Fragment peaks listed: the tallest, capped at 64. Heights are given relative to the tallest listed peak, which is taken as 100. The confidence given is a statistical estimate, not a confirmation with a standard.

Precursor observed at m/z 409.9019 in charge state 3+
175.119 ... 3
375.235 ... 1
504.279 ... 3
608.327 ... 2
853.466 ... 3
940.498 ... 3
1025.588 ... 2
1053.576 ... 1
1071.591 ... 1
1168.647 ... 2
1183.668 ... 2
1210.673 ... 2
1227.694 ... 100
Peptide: RRPTGGVESLR
Chance of being right: 0.90
Mods: none
Molecular formula: C50H90N20O16
Theoretical neutral mass: 1226.6844 Da
Matched intensity: 95%
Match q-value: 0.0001
Fragment assignments: {"y(1)": 175.119, "y(3)": 375.235, "y(4)": 504.279, "b(6)-17": 608.327, "b(8)": 853.466, "b(9)": 940.498, "a(10)": 1025.588, "b(10)": 1053.576, "y(10)": 1071.591, "precursor": 1227.694}

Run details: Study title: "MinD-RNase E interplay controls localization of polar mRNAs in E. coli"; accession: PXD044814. Biological source: Escherichia coli. Proteolytic enzyme: trypsin. The peptides were measured on Q Exactive Plus. Peaks come from MaxQuant's processed lists, in which most multiply charged fragments are given as 1+.